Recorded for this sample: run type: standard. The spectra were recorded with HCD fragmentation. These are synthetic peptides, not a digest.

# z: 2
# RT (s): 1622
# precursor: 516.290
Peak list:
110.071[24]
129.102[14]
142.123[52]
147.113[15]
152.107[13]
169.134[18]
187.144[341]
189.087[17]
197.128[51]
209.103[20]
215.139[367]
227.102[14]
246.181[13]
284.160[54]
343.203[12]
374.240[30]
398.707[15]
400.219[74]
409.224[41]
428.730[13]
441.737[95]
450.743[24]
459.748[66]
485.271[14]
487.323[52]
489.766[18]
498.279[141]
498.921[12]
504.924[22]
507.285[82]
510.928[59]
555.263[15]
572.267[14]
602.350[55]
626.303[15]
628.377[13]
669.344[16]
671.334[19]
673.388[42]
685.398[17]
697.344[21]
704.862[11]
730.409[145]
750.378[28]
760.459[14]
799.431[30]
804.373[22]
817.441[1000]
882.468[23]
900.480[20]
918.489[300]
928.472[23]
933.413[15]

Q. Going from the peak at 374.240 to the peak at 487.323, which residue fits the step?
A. Observed 113.083, residue mass 113.084, matched to leucine or isoleucine (L/I).

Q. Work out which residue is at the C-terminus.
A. Lysine, K.

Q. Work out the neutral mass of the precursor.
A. Evaluating 2 × (m/z − 1.00728) gives 1030.565 Da.

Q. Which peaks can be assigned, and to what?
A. 147.11 [y1 +K] | 246.18 [y2 +V] | 374.24 [y4 +GA] | 487.32 [y5 +L] | 602.35 [y6 +D] | 673.39 [y7 +A] | 730.41 [y8 +G] | 817.44 [y9 +S] | 409.22 [y9^2] | 918.49 [y10 +T] | 459.75 [y10^2] | 215.14 [b2 +IT] | 129.10 [y1-H2O] | 799.43 [y9-H2O] | 400.22 [y9-H2O^2] | 900.48 [y10-H2O] | 450.74 [y10-H2O^2] | 197.13 [b2-H2O] | 284.16 [b3-H2O] | 697.34 [b8-H2O] | 187.14 [a2] | 507.29 [parent-H2O^2] | 189.09 [int. TS]

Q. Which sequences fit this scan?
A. ITSGADLGAVK, 0.99

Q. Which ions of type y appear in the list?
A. y1, y2, y4, y5, y6, y7, y8, y9 and y10.